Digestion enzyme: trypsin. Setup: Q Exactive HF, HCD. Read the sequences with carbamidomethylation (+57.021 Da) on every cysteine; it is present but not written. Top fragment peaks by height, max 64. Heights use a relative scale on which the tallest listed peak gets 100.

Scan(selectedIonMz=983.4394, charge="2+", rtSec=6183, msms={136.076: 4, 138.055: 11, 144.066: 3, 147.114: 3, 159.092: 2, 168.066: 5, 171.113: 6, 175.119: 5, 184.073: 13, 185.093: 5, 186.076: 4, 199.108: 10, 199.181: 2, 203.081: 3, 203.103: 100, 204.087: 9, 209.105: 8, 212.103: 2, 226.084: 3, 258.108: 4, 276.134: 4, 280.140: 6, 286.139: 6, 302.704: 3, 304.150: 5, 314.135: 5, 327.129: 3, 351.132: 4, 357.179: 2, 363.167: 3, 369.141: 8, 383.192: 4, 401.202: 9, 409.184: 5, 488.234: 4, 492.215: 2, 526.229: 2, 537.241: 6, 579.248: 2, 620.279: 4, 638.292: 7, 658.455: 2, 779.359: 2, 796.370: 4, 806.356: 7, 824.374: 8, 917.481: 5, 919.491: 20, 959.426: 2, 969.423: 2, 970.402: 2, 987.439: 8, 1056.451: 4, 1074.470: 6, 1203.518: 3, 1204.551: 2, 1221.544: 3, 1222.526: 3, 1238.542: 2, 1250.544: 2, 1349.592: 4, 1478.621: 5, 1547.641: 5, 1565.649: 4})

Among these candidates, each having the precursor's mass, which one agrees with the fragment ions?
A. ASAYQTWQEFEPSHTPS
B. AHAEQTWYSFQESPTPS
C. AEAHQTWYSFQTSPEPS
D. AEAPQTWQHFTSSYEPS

Candidate B: AHAEQTWYSFQESPTPS. Number of matched b and y ions: 2 for A, 16 for B, 9 for C and 1 for D.

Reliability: confident
Ions assigned: 136.08 is Imm-Y | 159.09 is Imm-W | 171.11 is internal-PT-CO | 185.09 is y(2)-H2O | 199.11 is internal-PT | 203.10 is y(2) | 209.11 is b(2) | 258.11 is internal-EQ | 276.13 is internal-FQ | 280.14 is b(3) | 286.14 is y(3)-H2O | 304.15 is y(3) | 314.14 is internal-ESP | 363.17 is internal-SFQ | 383.19 is y(4)-H2O | 401.20 is y(4) | 409.18 is b(4) | 488.23 is y(5) | 526.23 is internal-YSFQ | 537.24 is b(5) | 620.28 is b(6)-H2O | 638.29 is b(6) | 796.37 is a(7) | 806.36 is b(7)-H2O | 824.37 is b(7) | 969.42 is b(8)-H2O | 970.40 is b(8)-NH3 | 987.44 is b(8) | 1056.45 is b(9)-H2O | 1074.47 is b(9) | 1203.52 is b(10)-H2O | 1221.54 is b(10) | 1349.59 is b(11) | 1478.62 is b(12) | 1547.64 is b(13)-H2O | 1565.65 is b(13)